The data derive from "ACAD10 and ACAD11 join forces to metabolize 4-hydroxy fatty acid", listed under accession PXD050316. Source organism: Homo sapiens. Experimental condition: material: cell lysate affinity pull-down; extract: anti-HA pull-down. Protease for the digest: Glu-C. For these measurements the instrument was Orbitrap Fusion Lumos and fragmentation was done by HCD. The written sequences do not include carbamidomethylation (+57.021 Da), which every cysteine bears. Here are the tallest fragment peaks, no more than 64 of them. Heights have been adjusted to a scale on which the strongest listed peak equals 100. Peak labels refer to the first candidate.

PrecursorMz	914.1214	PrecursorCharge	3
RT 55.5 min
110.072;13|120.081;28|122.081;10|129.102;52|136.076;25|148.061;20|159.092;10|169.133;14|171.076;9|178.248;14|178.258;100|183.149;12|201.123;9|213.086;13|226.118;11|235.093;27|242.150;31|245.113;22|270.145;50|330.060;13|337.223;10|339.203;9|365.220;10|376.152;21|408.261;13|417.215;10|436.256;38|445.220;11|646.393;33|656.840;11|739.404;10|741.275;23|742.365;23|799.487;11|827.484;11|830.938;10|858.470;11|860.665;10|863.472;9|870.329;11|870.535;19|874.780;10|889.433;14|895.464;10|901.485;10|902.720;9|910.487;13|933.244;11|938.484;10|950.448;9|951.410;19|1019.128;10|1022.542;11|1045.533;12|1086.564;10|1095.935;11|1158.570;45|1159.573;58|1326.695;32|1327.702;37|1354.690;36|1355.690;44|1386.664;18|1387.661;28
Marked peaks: 148.061 -> y1 +E, 235.093 -> y2 +S, 741.275 -> y6, 951.410 -> y8 +PL, 1386.664 -> y13, 171.076 -> b2 +[Acetyl]-AG, 270.145 -> b3 +V, 417.215 -> b4 +F, 1158.570 -> b11, 1354.690 -> b13 +PV, 895.464 -> b18++, 242.150 -> a3, 1326.695 -> a13, 339.203 -> internal GPLA, 365.220 -> internal PGPL, 376.152 -> internal PDY, 436.256 -> internal PGPLA, 120.081 -> imm F, 136.076 -> imm Y, 1159.573 -> b11 isotope, 1327.702 -> a13 isotope, 1355.690 -> b13 isotope, 1387.661 -> y13 isotope
Potential peptides: {"[Acetyl]-AGVFPYRGPGNPVPGPLAPLPDYMSE": "speculative, 35%"}